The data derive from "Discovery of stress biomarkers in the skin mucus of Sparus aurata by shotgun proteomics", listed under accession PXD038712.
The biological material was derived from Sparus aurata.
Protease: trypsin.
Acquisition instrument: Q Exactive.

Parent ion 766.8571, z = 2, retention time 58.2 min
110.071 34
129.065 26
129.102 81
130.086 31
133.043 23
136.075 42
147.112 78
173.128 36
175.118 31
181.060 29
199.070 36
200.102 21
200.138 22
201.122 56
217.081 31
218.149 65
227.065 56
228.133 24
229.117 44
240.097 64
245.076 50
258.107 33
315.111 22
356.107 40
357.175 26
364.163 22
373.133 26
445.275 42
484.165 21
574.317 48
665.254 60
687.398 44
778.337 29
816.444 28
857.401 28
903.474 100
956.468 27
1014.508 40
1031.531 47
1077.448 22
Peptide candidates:
1) EDEQQSELENIAK - secure
Modifications: none | Molecular formula: C62H101N17O28 | Monoisotopic mass: 1531.7002 Da | Cleavages seen: 9 of 12 | Protein: DNA ligase (LIG3, A0A671V693) | Position in protein: 377-389 | Residues whose order the peaks leave open: E1-D2, E3-Q4, N10-I11
Peak identities:
- 903.474: y8
- 129.102: y1-H2O
- 147.112: y1
- 218.149: y2
- 240.097: int(EQ-H2O)
- 201.122: y2-NH3
- 227.065: b2-H2O
- 245.076: b2
- 574.317: y5
- 1031.531: y9
- 687.398: y6
- 445.275: y4
- 356.107: b3-H2O
- 1014.508: y9-NH3
- 258.107: int(EQ)
- 130.086: y1-NH3
- 217.081: a2
- 816.444: y7
- 373.133: int(DEQ)
- 357.175: int(LEN)
- 228.133: int(NI)
- 200.138: y2-H2O
- 484.165: b4-H2O